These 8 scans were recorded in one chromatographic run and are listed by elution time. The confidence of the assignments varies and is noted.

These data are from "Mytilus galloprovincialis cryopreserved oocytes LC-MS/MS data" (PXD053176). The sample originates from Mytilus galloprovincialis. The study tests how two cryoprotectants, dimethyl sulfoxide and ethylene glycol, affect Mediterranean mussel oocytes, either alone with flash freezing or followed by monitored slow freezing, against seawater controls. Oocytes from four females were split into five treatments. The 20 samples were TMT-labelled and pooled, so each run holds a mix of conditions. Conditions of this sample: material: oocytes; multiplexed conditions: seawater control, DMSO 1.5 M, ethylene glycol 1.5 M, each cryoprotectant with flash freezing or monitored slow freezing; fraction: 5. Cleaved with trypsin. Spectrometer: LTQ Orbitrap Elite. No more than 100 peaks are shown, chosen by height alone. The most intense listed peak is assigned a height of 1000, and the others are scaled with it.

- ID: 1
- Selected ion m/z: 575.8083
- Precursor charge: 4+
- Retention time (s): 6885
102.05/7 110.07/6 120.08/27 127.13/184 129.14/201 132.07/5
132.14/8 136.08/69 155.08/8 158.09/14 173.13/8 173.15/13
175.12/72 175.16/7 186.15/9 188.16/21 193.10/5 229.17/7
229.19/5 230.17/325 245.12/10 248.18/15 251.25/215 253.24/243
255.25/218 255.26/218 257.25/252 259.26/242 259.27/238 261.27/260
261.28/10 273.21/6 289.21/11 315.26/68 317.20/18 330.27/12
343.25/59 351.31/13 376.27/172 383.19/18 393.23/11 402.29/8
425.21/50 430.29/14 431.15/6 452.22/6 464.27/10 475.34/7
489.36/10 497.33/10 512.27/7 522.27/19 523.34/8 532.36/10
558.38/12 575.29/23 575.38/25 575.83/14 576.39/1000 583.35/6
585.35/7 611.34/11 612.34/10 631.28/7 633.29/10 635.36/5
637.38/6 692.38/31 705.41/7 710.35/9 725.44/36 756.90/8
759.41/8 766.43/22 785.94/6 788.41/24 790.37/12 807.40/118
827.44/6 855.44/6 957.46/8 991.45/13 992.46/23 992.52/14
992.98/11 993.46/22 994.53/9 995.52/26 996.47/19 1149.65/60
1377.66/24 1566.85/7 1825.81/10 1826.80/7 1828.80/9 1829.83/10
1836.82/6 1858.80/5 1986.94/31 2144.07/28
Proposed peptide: [TMT6plex]-SIYGNK[TMT6plex]FEDENFK[TMT6plex] with a sodium ion in place of a proton (+21.982 Da); the site is not settled
Conf.: toss-up
Precursor neutral mass: 2299.204 Da
Assigned peaks: {"230.17": "cleaved tag", "129.14": "reporter", "127.13": "reporter", "376.27": "y1", "136.08": "imm. Y", "120.08": "imm. F", "788.41": "y4", "317.20": "b1", "430.29": "b2", "289.21": "a1", "402.29": "a2", "756.90": "b9(2+)", "523.34": "y2", "102.05": "imm. E", "637.38": "y3", "452.22": "y5(2+)"}

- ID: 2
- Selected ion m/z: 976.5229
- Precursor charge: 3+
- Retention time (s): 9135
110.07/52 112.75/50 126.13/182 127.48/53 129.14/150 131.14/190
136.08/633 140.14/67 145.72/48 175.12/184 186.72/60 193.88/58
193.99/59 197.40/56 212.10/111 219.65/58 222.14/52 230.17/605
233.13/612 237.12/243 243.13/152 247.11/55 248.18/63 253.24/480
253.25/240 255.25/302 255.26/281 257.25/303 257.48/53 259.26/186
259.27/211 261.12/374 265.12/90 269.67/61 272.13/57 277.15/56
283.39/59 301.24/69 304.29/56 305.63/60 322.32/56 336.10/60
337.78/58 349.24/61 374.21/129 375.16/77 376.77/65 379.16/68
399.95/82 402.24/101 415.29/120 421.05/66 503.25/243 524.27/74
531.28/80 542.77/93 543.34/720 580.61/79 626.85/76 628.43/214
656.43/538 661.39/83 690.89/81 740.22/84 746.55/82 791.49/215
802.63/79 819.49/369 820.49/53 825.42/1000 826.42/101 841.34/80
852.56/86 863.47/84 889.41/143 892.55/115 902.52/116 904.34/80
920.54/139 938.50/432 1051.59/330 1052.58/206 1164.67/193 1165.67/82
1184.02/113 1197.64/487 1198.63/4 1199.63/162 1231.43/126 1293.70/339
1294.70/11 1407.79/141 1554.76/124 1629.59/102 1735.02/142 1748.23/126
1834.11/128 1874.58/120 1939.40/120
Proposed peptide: K[TMT6plex]GQLYTYNPYIEIIIPNM[Oxidation]ENIR
Conf.: very likely
Mass error: +0.1 ppm | Intensity explained: 51% | Backbone bonds with an ion: 10 of 21 | Precursor neutral mass: 2926.547 Da
Assigned peaks: {"825.42": "y7-64", "543.34": "b3", "136.08": "imm. Y", "230.17": "cleaved tag", "656.43": "b4", "1197.64": "b8", "938.50": "y8-64", "819.49": "b5", "1293.70": "y11-64", "1051.59": "y9-64", "503.25": "internal-PYIE", "791.49": "a5", "628.43": "a4", "1164.67": "y10-64", "131.14": "reporter", "175.12": "y1", "126.13": "reporter", "129.14": "reporter", "889.41": "y7", "920.54": "b6", "374.21": "internal-PYI", "415.29": "b2", "902.52": "b6-18", "826.42": "y7-64 isotope", "402.24": "y3", "1165.67": "y10-64 isotope", "531.28": "y4", "375.16": "internal-YNP", "379.16": "internal-TYN", "820.49": "b5 isotope", "1294.70": "y11-64 isotope", "1198.63": "b8 isotope"}

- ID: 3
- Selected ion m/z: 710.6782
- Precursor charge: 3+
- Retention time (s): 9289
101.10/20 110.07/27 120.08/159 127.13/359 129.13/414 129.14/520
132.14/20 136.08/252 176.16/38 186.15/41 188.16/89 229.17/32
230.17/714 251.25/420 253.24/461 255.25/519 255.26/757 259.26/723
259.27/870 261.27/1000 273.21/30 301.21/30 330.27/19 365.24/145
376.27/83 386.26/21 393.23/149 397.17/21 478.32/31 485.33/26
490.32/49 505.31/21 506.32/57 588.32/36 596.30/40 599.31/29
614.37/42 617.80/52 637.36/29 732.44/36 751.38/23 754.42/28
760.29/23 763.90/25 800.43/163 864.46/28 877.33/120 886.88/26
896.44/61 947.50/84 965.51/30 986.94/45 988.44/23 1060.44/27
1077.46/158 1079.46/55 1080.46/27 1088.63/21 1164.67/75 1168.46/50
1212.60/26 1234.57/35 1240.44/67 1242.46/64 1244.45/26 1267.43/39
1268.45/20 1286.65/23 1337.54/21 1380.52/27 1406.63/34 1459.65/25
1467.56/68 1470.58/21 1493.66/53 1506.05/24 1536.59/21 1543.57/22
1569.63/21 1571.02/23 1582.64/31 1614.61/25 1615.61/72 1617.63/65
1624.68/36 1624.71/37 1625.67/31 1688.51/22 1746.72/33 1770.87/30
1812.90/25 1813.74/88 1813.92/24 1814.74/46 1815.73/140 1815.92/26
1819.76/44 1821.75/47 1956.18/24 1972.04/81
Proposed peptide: [TMT6plex]-YIMSGDFSMDNLEK[TMT6plex] + a sodium ion in place of a proton (+21.982 Da) (site open)
Conf.: long shot
Precursor neutral mass: 2129.013 Da
Assigned peaks: {"230.17": "cleaved tag", "129.14": "reporter", "129.13": "reporter", "127.13": "reporter", "136.08": "imm. Y", "120.08": "imm. F", "393.23": "b1", "365.24": "a1", "376.27": "y1", "896.44": "b6", "506.32": "b2", "1493.66": "y11", "617.80": "y8(2+)", "1624.71": "y12", "732.44": "y4", "1234.57": "y8", "1406.63": "y10", "478.32": "a2", "637.36": "b3", "505.31": "y2"}

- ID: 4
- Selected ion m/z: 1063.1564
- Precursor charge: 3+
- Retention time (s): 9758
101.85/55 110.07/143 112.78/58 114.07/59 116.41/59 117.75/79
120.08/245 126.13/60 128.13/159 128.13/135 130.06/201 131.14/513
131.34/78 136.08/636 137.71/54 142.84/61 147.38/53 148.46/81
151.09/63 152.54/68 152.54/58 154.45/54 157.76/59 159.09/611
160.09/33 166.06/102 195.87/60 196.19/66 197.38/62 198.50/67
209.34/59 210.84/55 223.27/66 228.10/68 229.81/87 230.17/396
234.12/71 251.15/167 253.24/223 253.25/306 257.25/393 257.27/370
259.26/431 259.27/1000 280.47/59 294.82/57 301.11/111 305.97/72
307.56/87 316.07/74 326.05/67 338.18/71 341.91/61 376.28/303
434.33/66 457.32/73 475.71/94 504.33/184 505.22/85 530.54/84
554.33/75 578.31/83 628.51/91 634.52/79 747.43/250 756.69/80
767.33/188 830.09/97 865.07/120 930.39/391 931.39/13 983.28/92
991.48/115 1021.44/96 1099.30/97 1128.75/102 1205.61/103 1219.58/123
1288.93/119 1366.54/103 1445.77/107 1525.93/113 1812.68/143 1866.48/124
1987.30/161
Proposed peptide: IHSEDANYFYELWTAQGDQGDGWQK[TMT6plex]
Conf.: very likely
Mass error: -1.5 ppm | Intensity explained: 38% | Backbone bonds with an ion: 8 of 24 | From protein: Uncharacterized protein (MGAL_10B050746, A0A8B6G4M7) | Taxon: Mytilus galloprovincialis | Precursor neutral mass: 3186.447 Da
Assigned peaks: {"136.08": "imm. Y", "159.09": "imm. W", "131.14": "reporter", "230.17": "cleaved tag", "930.39": "b8", "376.28": "y1", "747.43": "y4", "120.08": "imm. F", "767.33": "b7", "504.33": "y2", "251.15": "b2", "128.13": "reporter", "110.07": "imm. H", "128.13": "reporter", "1219.58": "y9", "301.11": "internal-DAN", "338.18": "b3", "126.13": "reporter", "160.09": "imm. W isotope", "931.39": "b8 isotope"}

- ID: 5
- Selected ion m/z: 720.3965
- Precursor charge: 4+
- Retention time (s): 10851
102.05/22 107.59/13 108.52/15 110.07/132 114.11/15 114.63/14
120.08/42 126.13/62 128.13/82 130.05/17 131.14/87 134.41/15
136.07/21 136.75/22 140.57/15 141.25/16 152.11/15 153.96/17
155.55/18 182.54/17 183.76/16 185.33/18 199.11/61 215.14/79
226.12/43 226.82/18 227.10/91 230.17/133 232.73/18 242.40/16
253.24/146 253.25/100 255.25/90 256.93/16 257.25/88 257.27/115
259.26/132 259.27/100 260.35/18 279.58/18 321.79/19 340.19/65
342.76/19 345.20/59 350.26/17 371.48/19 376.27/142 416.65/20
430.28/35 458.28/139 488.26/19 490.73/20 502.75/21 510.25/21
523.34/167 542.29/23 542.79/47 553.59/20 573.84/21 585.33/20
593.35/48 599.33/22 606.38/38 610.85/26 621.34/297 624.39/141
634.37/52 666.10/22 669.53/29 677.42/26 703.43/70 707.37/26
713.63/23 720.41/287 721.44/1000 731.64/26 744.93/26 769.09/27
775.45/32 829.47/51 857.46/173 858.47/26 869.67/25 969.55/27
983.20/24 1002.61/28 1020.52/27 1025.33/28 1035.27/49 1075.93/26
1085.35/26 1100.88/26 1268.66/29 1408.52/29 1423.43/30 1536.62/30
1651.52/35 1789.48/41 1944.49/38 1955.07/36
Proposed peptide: [TMT6plex]-DIYVHPELFSVEN[Deamidated]GLLTPTFK[TMT6plex]
Conf.: very likely
Mass error: -0.0 ppm | Intensity explained: 35% | Backbone bonds with an ion: 9 of 20 | From protein: Long-chain-fatty-acid-5-like ligase (AM593_03445, A0A3R5TKZ2) | Taxon: Mytilus galloprovincialis | Precursor neutral mass: 2877.557 Da
Assigned peaks: {"621.34": "b3", "857.46": "b5", "523.34": "y2", "376.27": "y1", "624.39": "y3", "458.28": "b2", "230.17": "cleaved tag", "110.07": "imm. H", "131.14": "reporter", "128.13": "reporter", "703.43": "y4-18", "340.19": "internal-PEL", "126.13": "reporter", "345.20": "b1", "829.47": "a5", "593.35": "a3", "120.08": "imm. F", "606.38": "y3-18", "430.28": "a2", "610.85": "y9(2+)", "858.47": "b5 isotope", "542.29": "b7(2+)", "102.05": "imm. E", "136.07": "imm. Y"}

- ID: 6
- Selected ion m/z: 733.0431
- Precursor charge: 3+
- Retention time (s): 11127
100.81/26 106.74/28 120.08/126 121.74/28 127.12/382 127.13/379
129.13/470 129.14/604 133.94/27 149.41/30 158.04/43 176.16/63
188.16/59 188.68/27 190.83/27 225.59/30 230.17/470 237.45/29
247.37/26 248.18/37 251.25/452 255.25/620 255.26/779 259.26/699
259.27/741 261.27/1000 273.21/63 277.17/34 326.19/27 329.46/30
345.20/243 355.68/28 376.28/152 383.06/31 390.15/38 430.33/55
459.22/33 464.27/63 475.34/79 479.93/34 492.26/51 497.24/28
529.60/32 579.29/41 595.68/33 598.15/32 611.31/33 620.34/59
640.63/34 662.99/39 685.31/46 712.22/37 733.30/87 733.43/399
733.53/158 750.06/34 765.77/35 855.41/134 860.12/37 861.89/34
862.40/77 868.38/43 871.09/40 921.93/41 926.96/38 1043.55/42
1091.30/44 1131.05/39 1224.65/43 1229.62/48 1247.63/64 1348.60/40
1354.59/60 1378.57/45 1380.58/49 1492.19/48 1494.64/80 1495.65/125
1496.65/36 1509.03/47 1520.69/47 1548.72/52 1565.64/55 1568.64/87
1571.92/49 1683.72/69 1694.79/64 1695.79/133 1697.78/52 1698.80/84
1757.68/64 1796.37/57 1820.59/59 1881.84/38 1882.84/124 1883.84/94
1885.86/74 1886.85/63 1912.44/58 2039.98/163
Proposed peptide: [TMT6plex]-DFSFELGEFGLNDVK[TMT6plex] and a sodium ion in place of a proton (+21.982 Da), position not fixed by the fragments
Conf.: toss-up
Precursor neutral mass: 2196.107 Da
Assigned peaks: {"129.14": "reporter", "129.13": "reporter", "230.17": "cleaved tag", "127.12": "reporter", "127.13": "reporter", "345.20": "b1", "376.28": "y1", "855.41": "b5", "120.08": "imm. F", "475.34": "y2", "464.27": "a2", "492.26": "b2", "1229.62": "y9", "1043.55": "y7", "579.29": "b3", "926.96": "y14(2+)"}

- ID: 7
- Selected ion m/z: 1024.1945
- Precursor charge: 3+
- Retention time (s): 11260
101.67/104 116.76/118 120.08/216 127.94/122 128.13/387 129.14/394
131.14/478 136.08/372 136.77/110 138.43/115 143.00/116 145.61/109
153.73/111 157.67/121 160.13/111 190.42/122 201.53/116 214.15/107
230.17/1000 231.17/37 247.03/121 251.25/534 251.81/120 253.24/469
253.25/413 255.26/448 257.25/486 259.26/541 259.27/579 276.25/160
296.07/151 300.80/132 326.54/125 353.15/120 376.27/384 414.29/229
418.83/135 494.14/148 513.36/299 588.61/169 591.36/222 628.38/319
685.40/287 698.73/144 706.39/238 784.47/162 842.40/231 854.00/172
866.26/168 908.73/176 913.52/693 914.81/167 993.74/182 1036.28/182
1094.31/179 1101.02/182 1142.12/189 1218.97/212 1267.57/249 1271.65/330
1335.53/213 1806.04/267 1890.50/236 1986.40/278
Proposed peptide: [TMT6plex]-AIVN[Deamidated]GVEPGSYFGSVLC[Carbamidomethyl]AVDVDNTK[TMT6plex]
Conf.: very likely
Mass error: -3.8 ppm | Intensity explained: 36% | Backbone bonds with an ion: 9 of 24 | From protein: Integrin alpha 9 (MGAL_10B013679, A0A8B6HJY6) | Taxon: Mytilus galloprovincialis | Precursor neutral mass: 3069.562 Da
Assigned peaks: {"230.17": "cleaved tag", "913.52": "b7", "131.14": "reporter", "129.14": "reporter", "128.13": "reporter", "376.27": "y1", "136.08": "imm. Y", "628.38": "b4", "513.36": "b3", "685.40": "b5", "706.39": "y4", "414.29": "b2", "591.36": "y3", "120.08": "imm. F", "784.47": "b6", "231.17": "cleaved tag isotope"}

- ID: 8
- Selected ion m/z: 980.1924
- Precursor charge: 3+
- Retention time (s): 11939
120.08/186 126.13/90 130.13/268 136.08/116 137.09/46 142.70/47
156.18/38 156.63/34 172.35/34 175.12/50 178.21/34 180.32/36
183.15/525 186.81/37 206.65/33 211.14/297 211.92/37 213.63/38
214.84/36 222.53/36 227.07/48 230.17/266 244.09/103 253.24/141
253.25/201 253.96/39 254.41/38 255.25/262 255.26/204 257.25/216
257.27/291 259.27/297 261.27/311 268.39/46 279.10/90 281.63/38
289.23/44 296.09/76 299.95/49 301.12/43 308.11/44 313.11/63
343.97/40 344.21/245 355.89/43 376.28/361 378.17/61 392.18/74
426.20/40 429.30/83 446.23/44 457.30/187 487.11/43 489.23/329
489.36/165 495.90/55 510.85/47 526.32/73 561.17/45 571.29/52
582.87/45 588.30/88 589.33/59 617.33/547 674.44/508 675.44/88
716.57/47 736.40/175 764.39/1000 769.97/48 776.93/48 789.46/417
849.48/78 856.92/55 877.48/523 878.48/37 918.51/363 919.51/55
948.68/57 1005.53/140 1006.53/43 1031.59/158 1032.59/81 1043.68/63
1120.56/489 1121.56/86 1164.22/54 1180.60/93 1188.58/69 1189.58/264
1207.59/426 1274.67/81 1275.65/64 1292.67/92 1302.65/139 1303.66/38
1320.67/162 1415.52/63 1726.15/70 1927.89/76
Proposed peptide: [TMT6plex]-NIC[Carbamidomethyl]FLQDSLPLYDVIEN[Deamidated]GQIK[TMT6plex]
Conf.: near certain
Mass error: -0.3 ppm | Intensity explained: 66% | Backbone bonds with an ion: 14 of 20 | From protein: Small subunit ribosomal protein S30 (MGAL_10B059443, A0A8B6FL48) | Taxon: Mytilus galloprovincialis | Precursor neutral mass: 2937.555 Da
Assigned peaks: {"764.39": "b4", "617.33": "b3", "183.15": "internal-LP-28", "877.48": "b5", "674.44": "y4", "1120.56": "b7", "1207.59": "b8", "789.46": "y5", "918.51": "y6", "376.28": "y1", "489.23": "internal-PLYD", "211.14": "internal-LP", "130.13": "reporter", "230.17": "cleaved tag", "1189.58": "b8-18", "344.21": "b1", "457.30": "b2", "120.08": "imm. F", "736.40": "a4", "489.36": "y2", "1031.59": "y7", "1005.53": "b6", "136.08": "imm. Y", "244.09": "internal-QD", "279.10": "internal-YD", "126.13": "reporter", "675.44": "y4 isotope", "588.30": "internal-PLYDV", "1121.56": "b7 isotope", "429.30": "a2", "1032.59": "y7 isotope", "849.48": "a5", "392.18": "internal-LYD", "378.17": "internal-YDV", "589.33": "a3", "919.51": "y6 isotope", "308.11": "internal-C[Carbamidomethyl]F", "1006.53": "b6 isotope", "301.12": "internal-N[Deamidated]GQ", "878.48": "b5 isotope"}